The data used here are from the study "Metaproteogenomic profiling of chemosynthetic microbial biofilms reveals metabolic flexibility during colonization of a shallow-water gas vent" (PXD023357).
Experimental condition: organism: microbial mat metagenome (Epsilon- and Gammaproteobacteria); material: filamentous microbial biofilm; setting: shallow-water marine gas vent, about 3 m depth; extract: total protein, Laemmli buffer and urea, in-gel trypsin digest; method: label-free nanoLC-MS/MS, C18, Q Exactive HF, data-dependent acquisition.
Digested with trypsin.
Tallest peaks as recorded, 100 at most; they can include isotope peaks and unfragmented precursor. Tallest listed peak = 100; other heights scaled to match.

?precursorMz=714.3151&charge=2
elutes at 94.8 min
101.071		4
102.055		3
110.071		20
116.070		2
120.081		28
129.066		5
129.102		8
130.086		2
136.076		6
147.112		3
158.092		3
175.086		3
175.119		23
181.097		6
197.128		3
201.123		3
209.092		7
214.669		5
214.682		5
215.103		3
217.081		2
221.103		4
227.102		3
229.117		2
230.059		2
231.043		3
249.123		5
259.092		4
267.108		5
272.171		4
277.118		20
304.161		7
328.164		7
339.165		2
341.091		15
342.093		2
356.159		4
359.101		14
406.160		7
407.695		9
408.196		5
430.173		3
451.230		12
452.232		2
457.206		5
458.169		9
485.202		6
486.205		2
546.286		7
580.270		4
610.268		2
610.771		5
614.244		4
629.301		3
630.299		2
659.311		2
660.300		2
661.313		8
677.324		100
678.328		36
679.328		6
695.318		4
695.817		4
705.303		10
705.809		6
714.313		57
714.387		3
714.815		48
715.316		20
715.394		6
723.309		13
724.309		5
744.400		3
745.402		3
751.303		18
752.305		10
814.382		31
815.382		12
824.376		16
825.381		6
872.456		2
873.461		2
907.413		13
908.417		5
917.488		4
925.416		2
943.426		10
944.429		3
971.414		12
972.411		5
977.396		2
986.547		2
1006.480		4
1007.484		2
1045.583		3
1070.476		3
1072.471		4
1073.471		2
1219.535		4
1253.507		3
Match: [Gln->pyro-Glu]-QPFEEHPEFER 0.99
Mods: cyclisation to pyroglutamate on the N-terminus; Elemental formula: C65H86N16O21; Calculated mass: 1426.6153 Da; Cleavages seen: 9 of 10; Precursor neutral mass: 1426.616 Da
Ion assignments: 677.324 -> y5, 714.313 -> p^2, 714.815 -> p^2 13C, 678.328 -> y5 13C, 814.382 -> y6, 120.081 -> F immonium, 175.119 -> y1, 110.071 -> H immonium, 715.316 -> p^2 13C2, 277.118 -> internal FE, 751.303 -> b6, 723.309 -> a6, 451.230 -> y3, 815.382 -> y6 13C, 705.303 -> p-H2O^2, 943.426 -> y7, 752.305 -> b6 13C, 407.695 -> y6^2, 328.164 -> a3, 304.161 -> y2, 209.092 -> b2, 406.160 -> internal FEE, 485.202 -> b4, 705.809 -> p-H2O^2 13C, 679.328 -> y5 13C2, 181.097 -> a2, 267.108 -> internal EH, 724.309 -> a6 13C, 457.206 -> a4, 249.123 -> internal FE-CO, 408.196 -> y6^2 13C, 1219.535 -> y9, 259.092 -> internal EE, 580.270 -> y4, 614.244 -> b5, 101.071 -> Q immonium, 356.159 -> b3, 1072.471 -> y8, 944.429 -> y7 13C, 102.055 -> E immonium, 1253.507 -> b10, 227.102 -> internal PE, 158.092 -> y1-NH3, 1073.471 -> y8 13C, 660.300 -> y5-NH3, 339.165 -> y5^2, 977.396 -> b8, 452.232 -> y3 13C, 925.416 -> y7-H2O, 610.268 -> y9^2, 486.205 -> b4 13C, 659.311 -> y5-H2O